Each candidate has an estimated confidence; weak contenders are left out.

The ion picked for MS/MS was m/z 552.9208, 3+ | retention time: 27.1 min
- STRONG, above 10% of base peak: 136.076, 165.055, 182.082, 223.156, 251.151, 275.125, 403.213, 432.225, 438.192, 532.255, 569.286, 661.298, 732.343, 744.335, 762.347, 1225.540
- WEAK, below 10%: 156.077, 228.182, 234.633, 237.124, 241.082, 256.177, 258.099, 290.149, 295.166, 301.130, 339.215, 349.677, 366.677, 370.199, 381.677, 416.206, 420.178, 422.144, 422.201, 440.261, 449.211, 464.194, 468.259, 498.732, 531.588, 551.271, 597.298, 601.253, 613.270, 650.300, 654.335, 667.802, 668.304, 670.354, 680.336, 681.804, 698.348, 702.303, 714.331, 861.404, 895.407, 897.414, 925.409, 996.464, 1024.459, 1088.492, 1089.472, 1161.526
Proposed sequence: RVM[+15.9949]EETYYHHIY
ID confidence: near certain, 99%
Other candidates: -
Modified residues: oxidation on M3
Calculated mass: 1655.7402 Da
Precursor error: +0.2 ppm
Intensity explained: 76%
Cleavages seen: 10 of 11
Protein: Protein adenylyltransferase FICD (FICD, Q9BVA6)
Species: Homo sapiens
Precursor neutral mass: 1655.741 Da
Fragment annotation:
- 136.076: immonium Y
- 182.082: y1
- 223.156: internal HI-CO
- 228.182: a2
- 251.151: internal HI
- 256.177: b2
- 275.125: internal HH
- 295.166: y2
- 301.130: internal YH
- 339.215: b3-CH4SO
- 366.677: y5²⁺
- 381.677: b6²⁺
- 403.213: b3
- 432.225: y3
- 438.192: internal YHH
- 464.194: internal YYH
- 468.259: b4-CH4SO
- 498.732: y7²⁺
- 531.588: precursor-CH4SO³⁺
- 532.255: b4
- 551.271: y4-H2O
- 569.286: y4
- 597.298: b5-CH4SO
- 601.253: internal YYHH
- 613.270: b9²⁺
- 661.298: b5
- 681.804: b10²⁺
- 698.348: b6-CH4SO
- 732.343: y5
- 744.335: b6-H2O
- 762.347: b6
- 895.407: y6
- 897.414: a7
- 925.409: b7
- 996.464: y7
- 1225.540: b9

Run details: Sample species: Homo sapiens. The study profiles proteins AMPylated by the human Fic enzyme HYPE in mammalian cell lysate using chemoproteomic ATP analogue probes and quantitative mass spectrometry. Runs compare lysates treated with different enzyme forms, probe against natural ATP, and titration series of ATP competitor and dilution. Experimental condition: method: LC-MS/MS Q Exactive. The data were collected using HCD fragmentation.